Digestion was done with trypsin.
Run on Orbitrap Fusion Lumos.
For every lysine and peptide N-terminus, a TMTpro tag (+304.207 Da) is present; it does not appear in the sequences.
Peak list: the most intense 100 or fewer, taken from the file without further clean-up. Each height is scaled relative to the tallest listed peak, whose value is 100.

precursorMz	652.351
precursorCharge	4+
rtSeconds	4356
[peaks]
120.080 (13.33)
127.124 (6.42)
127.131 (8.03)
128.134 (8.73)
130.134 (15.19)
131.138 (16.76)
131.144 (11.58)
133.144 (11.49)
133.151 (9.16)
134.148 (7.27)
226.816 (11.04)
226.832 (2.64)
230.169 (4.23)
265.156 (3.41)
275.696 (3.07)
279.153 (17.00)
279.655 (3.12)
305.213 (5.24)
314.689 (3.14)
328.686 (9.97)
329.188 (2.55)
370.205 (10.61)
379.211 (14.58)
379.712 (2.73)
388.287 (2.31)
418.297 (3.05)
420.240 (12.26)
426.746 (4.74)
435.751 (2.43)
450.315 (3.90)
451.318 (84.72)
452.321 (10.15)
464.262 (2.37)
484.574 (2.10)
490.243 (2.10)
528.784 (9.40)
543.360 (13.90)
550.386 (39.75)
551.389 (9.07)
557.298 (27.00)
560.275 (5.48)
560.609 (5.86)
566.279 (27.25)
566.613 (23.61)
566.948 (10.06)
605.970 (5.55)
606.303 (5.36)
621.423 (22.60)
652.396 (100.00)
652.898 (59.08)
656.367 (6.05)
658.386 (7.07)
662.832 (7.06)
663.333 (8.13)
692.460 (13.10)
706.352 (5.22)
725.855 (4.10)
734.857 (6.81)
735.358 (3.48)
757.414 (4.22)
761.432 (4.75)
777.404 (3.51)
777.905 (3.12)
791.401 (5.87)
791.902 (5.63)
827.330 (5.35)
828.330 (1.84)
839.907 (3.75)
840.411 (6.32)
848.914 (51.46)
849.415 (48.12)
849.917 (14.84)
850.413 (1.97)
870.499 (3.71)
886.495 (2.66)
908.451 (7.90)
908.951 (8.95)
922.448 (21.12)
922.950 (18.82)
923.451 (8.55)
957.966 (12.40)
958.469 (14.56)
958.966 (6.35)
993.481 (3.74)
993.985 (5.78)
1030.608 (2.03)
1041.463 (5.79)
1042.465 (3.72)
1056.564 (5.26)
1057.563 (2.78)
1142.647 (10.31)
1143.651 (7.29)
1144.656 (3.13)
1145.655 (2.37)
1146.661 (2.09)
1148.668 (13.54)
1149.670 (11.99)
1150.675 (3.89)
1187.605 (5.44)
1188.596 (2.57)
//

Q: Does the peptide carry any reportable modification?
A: No modifications to list.

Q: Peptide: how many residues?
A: 19 residues in total.

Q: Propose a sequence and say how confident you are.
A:
  DHVTLGEMHSGLDFAAAVK (confidence 99%)

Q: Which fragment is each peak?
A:
120.08 imm F
127.12 reporter ion
127.13 reporter ion
128.13 reporter ion
130.13 reporter ion
131.14 reporter ion
131.14 reporter ion
133.14 reporter ion
133.15 reporter ion
134.15 reporter ion
275.70 y(2)++
279.15 b(2)++
279.66 b(2)++ isotope
305.21 whole tag
328.69 b(3)++
329.19 b(3)++ isotope
370.21 b(4)-H2O++
379.21 b(4)++
379.71 b(4)++ isotope
420.24 b(1)+
426.75 b(5)-H2O++
435.75 b(5)++
451.32 y(1)+
452.32 y(1)+ isotope
464.26 b(6)++
490.24 b(11)+++
528.78 b(7)++
550.39 y(2)+
551.39 y(2)+ isotope
557.30 b(2)+
566.28 b(13)+++
566.61 b(13)+++ isotope
566.95 b(13)+++ 2nd isotope
621.42 y(3)+
656.37 b(3)+
662.83 b(9)++
663.33 b(9)++ isotope
692.46 y(4)+
706.35 b(10)++
725.86 b(11)-H2O++
734.86 b(11)++
735.36 b(11)++ isotope
757.41 b(4)+
791.40 b(12)++
791.90 b(12)++ isotope
839.91 b(13)-H2O++
840.41 b(13)-H2O++ isotope
848.91 b(13)++
849.42 b(13)++ isotope
849.92 b(13)++ 2nd isotope
850.41 b(13)++ 3rd isotope
870.50 b(5)+
922.45 b(14)++
922.95 b(14)++ isotope
923.45 b(14)++ 2nd isotope
957.97 b(15)++
958.47 b(15)++ isotope
958.97 b(15)++ 2nd isotope
993.48 b(16)++
993.99 b(16)++ isotope
1056.56 b(7)+
1057.56 b(7)+ isotope
1187.61 b(8)+
Probable co-eluting peptide: ILDDGVLVR [z=2] - y(5)+ 543.36, y(6)+ 658.39, b(4)+ 761.43, y(8)+ 886.50, b(7)+ 1030.61